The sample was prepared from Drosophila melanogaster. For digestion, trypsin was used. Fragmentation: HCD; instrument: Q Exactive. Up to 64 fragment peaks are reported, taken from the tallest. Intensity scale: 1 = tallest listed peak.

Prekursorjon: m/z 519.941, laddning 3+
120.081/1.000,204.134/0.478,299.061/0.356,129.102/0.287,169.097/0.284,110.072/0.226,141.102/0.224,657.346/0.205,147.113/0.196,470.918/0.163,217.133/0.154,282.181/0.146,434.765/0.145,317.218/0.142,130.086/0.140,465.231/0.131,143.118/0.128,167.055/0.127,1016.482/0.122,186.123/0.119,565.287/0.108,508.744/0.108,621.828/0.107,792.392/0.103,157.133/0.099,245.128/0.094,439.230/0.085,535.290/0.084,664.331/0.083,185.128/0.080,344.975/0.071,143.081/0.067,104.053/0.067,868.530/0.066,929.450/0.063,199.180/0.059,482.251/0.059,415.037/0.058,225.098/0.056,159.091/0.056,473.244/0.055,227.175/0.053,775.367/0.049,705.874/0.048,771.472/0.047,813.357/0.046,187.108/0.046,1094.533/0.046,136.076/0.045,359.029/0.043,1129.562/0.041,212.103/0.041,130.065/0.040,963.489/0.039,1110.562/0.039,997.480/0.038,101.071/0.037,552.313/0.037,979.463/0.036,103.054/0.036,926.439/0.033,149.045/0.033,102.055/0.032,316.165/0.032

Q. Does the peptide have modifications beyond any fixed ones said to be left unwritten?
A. None to report.

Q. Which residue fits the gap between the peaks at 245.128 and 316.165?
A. The spacing comes out at 71.037. That corresponds to alanine (A), residue mass 71.037.

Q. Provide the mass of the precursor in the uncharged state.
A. M = (m/z − 1.00728) × 3 = 1556.801 Da.

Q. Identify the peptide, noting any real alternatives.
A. FPALLSHQESMIGK
ID confidence: 0.99
Lower-ranked matches: n/a

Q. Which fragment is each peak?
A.
ion	m/z
imm. Q	101.071
imm. E	102.055
imm. M	104.053
imm. H	110.072
imm. F	120.081
y1-H2O	129.102
y1-NH3	130.086
internal PA-CO	141.102
y1	147.113
internal AL-CO	157.133
internal PA	169.097
internal AL	185.128
y2-H2O	186.123
y2-NH3	187.108
internal LL-CO	199.180
y2	204.134
a2	217.133
internal SH	225.098
internal LL	227.175
b2	245.128
internal PAL	282.181
b3	316.165
y3	317.218
b8-NH3(2+)	439.230
y8(2+)	465.231
y13(3+)	470.918
y9(2+)	508.744
y5	535.290
y10(2+)	565.287
y11(2+)	621.828
y12(2+)	657.346
y6	664.331
y13(2+)	705.874
y7-NH3	775.367
y7	792.392
y8	929.450
y9	1016.482
b10	1110.562
y10	1129.562